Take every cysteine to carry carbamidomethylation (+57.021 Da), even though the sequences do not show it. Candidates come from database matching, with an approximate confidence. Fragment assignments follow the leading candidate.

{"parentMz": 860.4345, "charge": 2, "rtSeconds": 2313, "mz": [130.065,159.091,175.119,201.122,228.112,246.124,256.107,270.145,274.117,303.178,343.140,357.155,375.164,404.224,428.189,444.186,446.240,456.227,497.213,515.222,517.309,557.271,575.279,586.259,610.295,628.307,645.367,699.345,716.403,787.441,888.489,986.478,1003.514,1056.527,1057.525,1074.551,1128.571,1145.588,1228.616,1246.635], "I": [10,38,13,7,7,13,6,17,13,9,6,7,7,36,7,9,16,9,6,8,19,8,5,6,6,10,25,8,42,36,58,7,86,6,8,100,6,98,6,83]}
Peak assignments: {"175.119": "y1 +R", "303.178": "y2 +Q", "404.224": "y3 +T", "517.309": "y4 +I", "645.367": "y5 +Q", "716.403": "y6 +A", "787.441": "y7 +A", "888.489": "y8 +T", "1003.514": "y9 +D", "1074.551": "y10 +A", "1145.588": "y11 +A", "1246.635": "y12 +T", "201.122": "b2 +LS", "575.279": "b5 +SWT", "1057.525": "y10-NH3", "1128.571": "y11-NH3", "1228.616": "y12-H2O", "270.145": "b3-H2O", "456.227": "b4-H2O", "557.271": "b5-H2O", "628.307": "b6-H2O", "699.345": "b7-H2O", "246.124": "SW-CO internal", "256.107": "SW-H2O internal", "274.117": "SW internal", "357.155": "SWT-H2O internal", "375.164": "SWT internal", "159.091": "imm(W)"}
Proposed sequence: LSSWTAADTAAQITQR
Est. probability: 99%
Formula: C73H118N22O26 | Precursor error: -2.5 ppm

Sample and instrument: This one is from Homo sapiens. Fragmentation technique: HCD.